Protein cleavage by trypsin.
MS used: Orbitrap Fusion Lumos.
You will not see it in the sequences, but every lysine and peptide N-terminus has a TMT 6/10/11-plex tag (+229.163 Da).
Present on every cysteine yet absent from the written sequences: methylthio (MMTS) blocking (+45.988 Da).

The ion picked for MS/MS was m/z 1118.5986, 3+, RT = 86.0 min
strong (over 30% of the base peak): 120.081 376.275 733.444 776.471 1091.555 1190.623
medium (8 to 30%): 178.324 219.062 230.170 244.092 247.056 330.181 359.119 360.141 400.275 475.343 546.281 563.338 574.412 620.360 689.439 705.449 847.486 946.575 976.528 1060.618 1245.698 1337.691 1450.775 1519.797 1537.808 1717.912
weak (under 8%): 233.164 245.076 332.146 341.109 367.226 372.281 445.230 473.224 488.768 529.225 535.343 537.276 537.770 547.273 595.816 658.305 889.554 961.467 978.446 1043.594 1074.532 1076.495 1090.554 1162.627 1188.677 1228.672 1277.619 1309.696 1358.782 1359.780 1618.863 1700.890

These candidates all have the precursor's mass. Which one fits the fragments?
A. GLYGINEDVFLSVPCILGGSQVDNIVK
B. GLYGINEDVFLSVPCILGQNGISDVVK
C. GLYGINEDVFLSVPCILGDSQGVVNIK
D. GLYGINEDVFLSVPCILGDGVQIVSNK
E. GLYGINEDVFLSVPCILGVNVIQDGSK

Best fit: B

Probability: 0.99
Explained peaks: imm. F (120.081), internal-PC-CO (219.062), whole tag (230.170), internal-NE (244.092), internal-ED (245.076), internal-PC (247.056), internal-NED-H2O (341.109), internal-NED (359.119), internal-PCI (360.141), a2 (372.281), y1 (376.275), b2 (400.275), internal-PCIL (473.224), y2 (475.343), a3 (535.343), b3 (563.338), y3 (574.412), b4 (620.360), internal-PCILGQ (658.305), y4 (689.439), a5 (705.449), b5 (733.444), y5 (776.471), b6 (847.486), y6 (889.554), y7 (946.575), b7 (976.528), y8-NH3 (1043.594), y8 (1060.618), b8-NH3 (1074.532), b8 (1091.555), a9 (1162.627), y9 (1188.677), b9 (1190.623), y10-NH3 (1228.672), y10 (1245.698), a10 (1309.696), b10 (1337.691), y11 (1358.782), y11 isotope (1359.780), b11 (1450.775), b12-H2O (1519.797), b12 (1537.808), b13-H2O (1618.863), y14-NH3 (1700.890), y14 (1717.912)